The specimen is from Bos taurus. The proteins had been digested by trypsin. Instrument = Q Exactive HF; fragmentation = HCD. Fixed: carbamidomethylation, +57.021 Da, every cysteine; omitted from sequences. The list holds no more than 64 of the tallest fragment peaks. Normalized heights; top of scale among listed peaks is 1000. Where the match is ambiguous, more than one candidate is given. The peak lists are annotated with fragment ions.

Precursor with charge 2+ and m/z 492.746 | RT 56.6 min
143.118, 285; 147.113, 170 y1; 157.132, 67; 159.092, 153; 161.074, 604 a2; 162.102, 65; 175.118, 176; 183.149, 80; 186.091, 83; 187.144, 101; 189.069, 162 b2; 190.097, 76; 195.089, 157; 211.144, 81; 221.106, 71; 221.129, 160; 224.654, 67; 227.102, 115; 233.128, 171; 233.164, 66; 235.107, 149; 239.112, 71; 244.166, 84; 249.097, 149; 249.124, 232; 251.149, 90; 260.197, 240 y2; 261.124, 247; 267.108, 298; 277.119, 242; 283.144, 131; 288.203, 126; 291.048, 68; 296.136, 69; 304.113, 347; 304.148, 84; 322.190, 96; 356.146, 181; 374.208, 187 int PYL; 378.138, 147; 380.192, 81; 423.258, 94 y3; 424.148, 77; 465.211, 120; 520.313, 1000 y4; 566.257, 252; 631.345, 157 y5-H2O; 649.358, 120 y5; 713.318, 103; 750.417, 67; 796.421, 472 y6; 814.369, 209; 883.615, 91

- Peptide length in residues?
  A total of 8 residues.

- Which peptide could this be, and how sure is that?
  - GMFEPYLK: 99%

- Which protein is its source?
  AP-3 complex subunit beta-1 (AP3B1, Q32PG1), residues 366 to 373 (not unique: other genes encoding it, 1).

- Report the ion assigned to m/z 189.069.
  m/z 189.069: b2, the first 2 residues (GM), charge 1+.

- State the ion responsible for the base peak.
  The peak at m/z 520.313 comes from y4, that is, the last 4 residues (PYLK), charge 1+.

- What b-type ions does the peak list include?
  b2.